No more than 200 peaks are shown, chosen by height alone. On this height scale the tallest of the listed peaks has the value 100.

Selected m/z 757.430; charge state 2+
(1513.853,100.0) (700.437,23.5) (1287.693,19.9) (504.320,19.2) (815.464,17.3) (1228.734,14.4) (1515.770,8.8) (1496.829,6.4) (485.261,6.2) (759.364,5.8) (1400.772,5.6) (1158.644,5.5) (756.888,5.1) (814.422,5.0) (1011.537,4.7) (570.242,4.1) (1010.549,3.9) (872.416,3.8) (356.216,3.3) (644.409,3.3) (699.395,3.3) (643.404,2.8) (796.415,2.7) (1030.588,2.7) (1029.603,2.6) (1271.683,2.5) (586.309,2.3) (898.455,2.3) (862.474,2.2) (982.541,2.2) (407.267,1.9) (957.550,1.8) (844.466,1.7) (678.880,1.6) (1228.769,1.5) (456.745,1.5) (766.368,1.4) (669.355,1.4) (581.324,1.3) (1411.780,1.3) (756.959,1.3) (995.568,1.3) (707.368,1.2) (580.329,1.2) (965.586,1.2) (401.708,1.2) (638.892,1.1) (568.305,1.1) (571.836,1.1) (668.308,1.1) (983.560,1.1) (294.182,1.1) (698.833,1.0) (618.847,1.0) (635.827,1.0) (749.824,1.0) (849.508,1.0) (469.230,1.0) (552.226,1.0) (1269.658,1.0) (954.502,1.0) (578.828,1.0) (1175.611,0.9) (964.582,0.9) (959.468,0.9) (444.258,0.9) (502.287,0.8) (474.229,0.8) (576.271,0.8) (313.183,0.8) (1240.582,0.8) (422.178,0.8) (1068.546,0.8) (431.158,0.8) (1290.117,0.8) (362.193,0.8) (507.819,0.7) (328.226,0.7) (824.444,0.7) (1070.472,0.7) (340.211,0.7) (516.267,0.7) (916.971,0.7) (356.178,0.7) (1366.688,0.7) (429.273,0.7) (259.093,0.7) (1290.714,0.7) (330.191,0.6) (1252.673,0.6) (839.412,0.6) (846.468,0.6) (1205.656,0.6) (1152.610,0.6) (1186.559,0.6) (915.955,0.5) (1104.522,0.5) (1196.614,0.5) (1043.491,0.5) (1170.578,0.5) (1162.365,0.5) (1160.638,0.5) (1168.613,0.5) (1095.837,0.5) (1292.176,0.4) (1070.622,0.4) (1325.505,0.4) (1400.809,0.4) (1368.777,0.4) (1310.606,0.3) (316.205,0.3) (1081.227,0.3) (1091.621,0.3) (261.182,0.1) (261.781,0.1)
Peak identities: 294.182 y_2, 407.267 y_3, 504.320 y_4, 700.437 y_6, 815.464 y_7, 1029.603 y_8, 1158.644 y_9, 1287.693 y_10, 1400.772 y_11, 356.216 b_3, 485.261 b_4, 699.395 b_5, 814.422 b_6, 1010.549 b_8, 635.827 y_10-NH3++, 796.415 b_6-H2O, 328.226 a_3, 1513.853 parent, 586.309 internal LEEK[hydroxyisobutyryl]
Suggested sequence: LLEEK[hydroxyisobutyryl]DPVPLFK (confidence 0.90)
PTMs: hydroxyisobutyrylation on K5
Molecular formula: C72H116N14O21
Theoretical neutral mass: 1512.8439 Da
Intensity explained: 62%
Bond coverage: 9 of 11
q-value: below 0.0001
From protein: Large ribosomal subunit protein bL28m (Mrpl28, Q9D1B9)

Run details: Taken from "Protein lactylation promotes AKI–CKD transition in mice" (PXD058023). The material is from Mus musculus. Sample conditions: material: kidney. The digest was prepared with trypsin. The experiment used timsTOF Pro as its mass spectrometer. Fragment peaks have been charge-reduced to 1+ wherever their charge could be determined.